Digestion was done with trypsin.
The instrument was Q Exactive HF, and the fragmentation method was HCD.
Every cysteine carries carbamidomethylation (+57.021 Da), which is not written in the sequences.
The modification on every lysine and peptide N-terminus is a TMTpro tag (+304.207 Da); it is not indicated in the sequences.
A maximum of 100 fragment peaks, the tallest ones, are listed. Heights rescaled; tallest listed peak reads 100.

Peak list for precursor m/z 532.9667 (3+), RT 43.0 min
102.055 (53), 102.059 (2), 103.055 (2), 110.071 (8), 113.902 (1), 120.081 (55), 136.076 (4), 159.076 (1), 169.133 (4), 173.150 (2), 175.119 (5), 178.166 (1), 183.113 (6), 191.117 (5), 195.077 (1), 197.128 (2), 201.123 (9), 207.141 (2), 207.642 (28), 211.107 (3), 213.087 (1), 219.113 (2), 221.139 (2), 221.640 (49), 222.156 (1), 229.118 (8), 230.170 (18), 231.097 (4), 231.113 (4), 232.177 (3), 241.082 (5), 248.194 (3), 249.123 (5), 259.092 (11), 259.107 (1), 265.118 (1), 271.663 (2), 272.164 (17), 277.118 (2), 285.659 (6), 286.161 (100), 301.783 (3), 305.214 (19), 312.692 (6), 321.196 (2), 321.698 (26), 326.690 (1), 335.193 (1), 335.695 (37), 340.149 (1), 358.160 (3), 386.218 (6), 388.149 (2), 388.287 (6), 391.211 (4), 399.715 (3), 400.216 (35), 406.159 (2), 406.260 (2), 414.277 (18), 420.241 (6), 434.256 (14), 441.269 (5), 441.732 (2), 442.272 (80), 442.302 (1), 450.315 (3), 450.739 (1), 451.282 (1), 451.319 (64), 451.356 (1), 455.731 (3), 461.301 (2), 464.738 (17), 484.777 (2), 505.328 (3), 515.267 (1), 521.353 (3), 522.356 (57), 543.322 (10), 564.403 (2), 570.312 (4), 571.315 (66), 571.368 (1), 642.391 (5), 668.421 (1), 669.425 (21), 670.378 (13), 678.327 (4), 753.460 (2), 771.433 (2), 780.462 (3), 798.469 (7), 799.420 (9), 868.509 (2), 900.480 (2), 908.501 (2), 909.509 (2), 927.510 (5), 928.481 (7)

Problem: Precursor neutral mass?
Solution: It is 1595.878 Da, since (m/z − 1.00728) × 3 gives that value.

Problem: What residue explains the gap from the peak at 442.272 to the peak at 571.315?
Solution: A residue mass of 129.043, that of glutamate (E), matches the observed gap of 129.043.

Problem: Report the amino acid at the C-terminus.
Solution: K = lysine.

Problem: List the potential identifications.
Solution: {"HEVEEFAK": "99%"}

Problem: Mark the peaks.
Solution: imm. E (102.055), imm. H (110.071), imm. F (120.081), internal FA-CO (191.117), internal EV-CO (201.123), internal EV-H2O (211.107), internal FA (219.113), b1²⁺ (221.640), internal EV (229.118), internal EE-CO (231.097), internal EE-H2O (241.082), internal EF-CO (249.123), internal EE (259.092), internal EF-H2O (259.107), internal EF (277.118), b2²⁺ (286.161), whole tag (305.214), b3-H2O²⁺ (326.690), b3²⁺ (335.695), internal EVE-H2O (340.149), internal EVE (358.160), internal EEF-H2O (388.149), b4-H2O²⁺ (391.211), b4²⁺ (400.216), internal EEF (406.159), a1 (414.277), b1 (442.272), y1 (451.319), b5-H2O²⁺ (455.731), b5²⁺ (464.738), y2-NH3 (505.328), y2 (522.356), a2 (543.322), b2 (571.315), a3 (642.391), y3 (669.425), b3 (670.378), a4 (771.433), y4-H2O (780.462), y4 (798.469), b4 (799.420), y5 (927.510)

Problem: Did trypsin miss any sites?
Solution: None were missed.

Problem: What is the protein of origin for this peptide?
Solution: Serine hydroxymethyltransferase 1, mitochondrial (SHM1, Q9SZJ5), residues 494 to 501; number of other genes with the same peptide: 2.